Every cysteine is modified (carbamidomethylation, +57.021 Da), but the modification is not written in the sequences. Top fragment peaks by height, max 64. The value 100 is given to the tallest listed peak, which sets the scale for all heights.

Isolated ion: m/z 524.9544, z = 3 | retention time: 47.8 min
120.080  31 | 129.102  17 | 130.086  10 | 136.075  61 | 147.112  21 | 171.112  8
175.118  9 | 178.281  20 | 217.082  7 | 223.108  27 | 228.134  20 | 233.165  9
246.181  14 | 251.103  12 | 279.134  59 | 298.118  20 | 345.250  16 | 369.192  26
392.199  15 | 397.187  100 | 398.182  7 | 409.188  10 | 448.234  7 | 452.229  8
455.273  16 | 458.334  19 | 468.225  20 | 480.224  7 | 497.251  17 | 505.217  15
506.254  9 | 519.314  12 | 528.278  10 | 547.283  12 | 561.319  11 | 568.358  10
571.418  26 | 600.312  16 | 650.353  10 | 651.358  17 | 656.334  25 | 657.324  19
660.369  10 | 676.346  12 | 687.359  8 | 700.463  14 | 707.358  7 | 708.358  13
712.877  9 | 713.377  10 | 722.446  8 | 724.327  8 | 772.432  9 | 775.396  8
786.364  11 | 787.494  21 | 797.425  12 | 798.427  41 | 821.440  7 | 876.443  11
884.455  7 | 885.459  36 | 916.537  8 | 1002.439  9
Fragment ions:
147.112: y1
246.181: y2
345.250: y3
458.334: y4
571.418: y5
700.463: y6
787.494: y7
916.537: y8
528.278: b5
657.324: b6
786.364: b7
1002.439: b9
129.102: y1-H2O
130.086: y1-NH3
Proposed sequence: DGQKVEESELLVVK
Match confidence: 0.99
Mods: none | Monoisotopic mass: 1571.8407 Da | Precursor mass error: +0.5 ppm | Matched intensity: 20% | Bond coverage: 9 of 13 | Protein: Obscurin-like protein 1 (OBSL1, O75147) | Species: Homo sapiens

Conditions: The biological material was derived from Homo sapiens. Experimental condition: strain: U2OS; material: cells; genotype: overexpression of TMEM55B-GFP; extract: GFP immunoprecipitation, gel bands. The sample was digested using trypsin. Fragmentation: HCD; instrument: Orbitrap Fusion Lumos.